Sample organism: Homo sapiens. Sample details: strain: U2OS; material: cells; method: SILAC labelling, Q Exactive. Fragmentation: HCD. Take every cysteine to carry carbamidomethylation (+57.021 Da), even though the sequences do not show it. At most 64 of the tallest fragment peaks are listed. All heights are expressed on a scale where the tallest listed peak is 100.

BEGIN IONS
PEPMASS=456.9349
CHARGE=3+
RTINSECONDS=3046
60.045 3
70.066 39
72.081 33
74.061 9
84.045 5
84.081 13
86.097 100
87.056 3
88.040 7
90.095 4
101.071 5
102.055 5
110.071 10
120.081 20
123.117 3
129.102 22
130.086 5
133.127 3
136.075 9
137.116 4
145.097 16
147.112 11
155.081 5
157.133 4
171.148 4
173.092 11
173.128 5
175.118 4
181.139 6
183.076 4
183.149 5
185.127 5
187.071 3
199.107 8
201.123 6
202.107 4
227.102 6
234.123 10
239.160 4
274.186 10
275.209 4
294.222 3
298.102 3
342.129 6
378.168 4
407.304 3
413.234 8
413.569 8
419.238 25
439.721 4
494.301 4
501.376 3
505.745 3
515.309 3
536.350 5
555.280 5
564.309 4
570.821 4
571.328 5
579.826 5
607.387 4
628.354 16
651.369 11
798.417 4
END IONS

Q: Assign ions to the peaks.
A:
ion	m/z
imm(L/I)	86.097
imm(P)	70.066
y10^3+	419.238
y1-H2O	129.102
y10^2+	628.354
imm(K-NH3)	84.081
y1	147.112
imm(H)	110.071
y1^2+	74.061
imm(Y)	136.075
imm(D)	88.040
int. PED	342.129
imm(E-H2O)	84.045
y1-NH3	130.086
a2	183.149
y9-H2O^2+ 13C	571.328
y9^2+	579.826
imm(E)	102.055
y2	275.209
y9-H2O^2+	570.821
y4	501.376
y8^2+	515.309

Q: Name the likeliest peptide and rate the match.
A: LPEDLYHLIKK (very strong)